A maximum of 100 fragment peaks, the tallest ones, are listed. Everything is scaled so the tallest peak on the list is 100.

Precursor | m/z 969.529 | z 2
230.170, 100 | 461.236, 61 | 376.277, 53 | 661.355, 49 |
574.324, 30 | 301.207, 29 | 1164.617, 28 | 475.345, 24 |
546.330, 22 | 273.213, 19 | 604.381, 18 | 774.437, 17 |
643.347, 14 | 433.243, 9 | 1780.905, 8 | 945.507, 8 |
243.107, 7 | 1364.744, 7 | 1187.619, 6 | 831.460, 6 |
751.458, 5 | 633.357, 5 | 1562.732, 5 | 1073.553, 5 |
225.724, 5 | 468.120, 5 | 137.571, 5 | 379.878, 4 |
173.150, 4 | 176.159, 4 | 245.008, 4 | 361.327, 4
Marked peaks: {"376.277": "y1", "475.345": "y2", "604.381": "y3", "751.458": "y4", "1164.617": "y8", "1364.744": "y10", "301.207": "b1", "461.236": "b2", "574.324": "b3", "661.355": "b4", "774.437": "b5", "831.460": "b6", "945.507": "b7", "1073.553": "b8", "1187.619": "b9", "643.347": "b4-H2O", "273.213": "a1", "433.243": "a2", "546.330": "a3", "633.357": "a4", "243.107": "internal-NQ", "230.170": "whole tag"}
Top hit: [TMT6plex]-AC[Carbamidomethyl]ISIGNQNFEVK[TMT6plex], 0.99
Calculated mass: 1937.0446 Da; Cleavages seen: 12 of 12; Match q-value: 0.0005; Protein match: Dual specificity mitogen-activated protein kinase kinase 6 (MAP2K6, P52564); Protein positions: 37-49; Measured neutral mass: 1937.043 Da

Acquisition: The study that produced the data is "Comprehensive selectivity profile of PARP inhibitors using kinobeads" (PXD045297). The sample analysed here came from Homo sapiens. Digested with trypsin.